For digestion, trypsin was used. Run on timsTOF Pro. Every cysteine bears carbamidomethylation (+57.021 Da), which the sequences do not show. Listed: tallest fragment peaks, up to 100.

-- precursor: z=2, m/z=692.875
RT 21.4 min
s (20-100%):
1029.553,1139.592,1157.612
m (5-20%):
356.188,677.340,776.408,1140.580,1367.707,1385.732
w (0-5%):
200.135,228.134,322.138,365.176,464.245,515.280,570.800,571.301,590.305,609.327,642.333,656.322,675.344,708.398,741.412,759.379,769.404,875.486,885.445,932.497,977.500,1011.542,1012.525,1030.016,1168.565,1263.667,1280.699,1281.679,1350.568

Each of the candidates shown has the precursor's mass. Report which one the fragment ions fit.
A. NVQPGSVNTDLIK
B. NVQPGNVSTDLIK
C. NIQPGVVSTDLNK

Option C. Totals of matched b and y ions: 0 for A, 0 for B and 12 for C.

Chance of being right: 99%
Assignments: a(2) at 200.135 | b(2) at 228.134 | b(3) at 356.188 | y(10)^2+ at 515.280 | y(11)-NH3^2+ at 570.800 | y(5) at 590.305 | b(6) at 609.327 | y(6) at 677.340 | b(7) at 708.398 | y(7)-NH3 at 759.379 | y(7) at 776.408 | y(8) at 875.486 | y(9) at 932.497 | y(10)-H2O at 1011.542 | y(10)-NH3 at 1012.525 | y(10) at 1029.553 | y(11)-H2O at 1139.592 | y(11)-NH3 at 1140.580 | y(11) at 1157.612